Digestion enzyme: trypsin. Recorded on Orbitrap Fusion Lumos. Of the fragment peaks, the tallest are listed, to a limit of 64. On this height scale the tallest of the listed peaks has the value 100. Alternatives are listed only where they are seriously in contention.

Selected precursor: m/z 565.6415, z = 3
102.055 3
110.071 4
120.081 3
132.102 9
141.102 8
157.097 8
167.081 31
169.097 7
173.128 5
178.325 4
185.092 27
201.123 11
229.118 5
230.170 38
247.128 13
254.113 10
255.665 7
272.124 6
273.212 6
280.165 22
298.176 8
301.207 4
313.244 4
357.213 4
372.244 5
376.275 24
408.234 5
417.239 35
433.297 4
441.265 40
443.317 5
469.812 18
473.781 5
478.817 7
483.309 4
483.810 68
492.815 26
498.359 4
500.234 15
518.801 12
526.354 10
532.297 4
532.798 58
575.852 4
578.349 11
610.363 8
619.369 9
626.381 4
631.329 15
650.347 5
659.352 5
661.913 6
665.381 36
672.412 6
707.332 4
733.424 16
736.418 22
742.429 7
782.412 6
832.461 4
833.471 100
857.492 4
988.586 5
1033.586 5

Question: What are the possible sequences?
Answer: (tmt)-AAS(ph)PAK(tmt)PSSLDL 99%

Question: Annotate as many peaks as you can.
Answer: 483.810 b6-H3PO4++, 532.798 b6++, 441.265 b3-H3PO4, 230.170 whole tag, 733.424 b11-H3PO4++, 631.329 y6, 500.234 internal PSSLD, 247.128 y2, 526.354 internal PAK(tmt), 254.113 internal PSS-H2O, 132.102 y1, 619.369 b9-H3PO4++, 273.212 a1, 782.412 b11++, 272.124 internal PSS, 229.118 y2-H2O, 372.244 b2, 659.352 b9-H2O++, 988.586 y7, 301.207 b1, 575.852 b8-H3PO4++, 707.332 b5

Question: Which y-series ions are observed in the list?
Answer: y1, y2, y6 and y7.

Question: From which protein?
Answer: Synaptopodin (Synpo, Q8CC35), residues 831 to 842.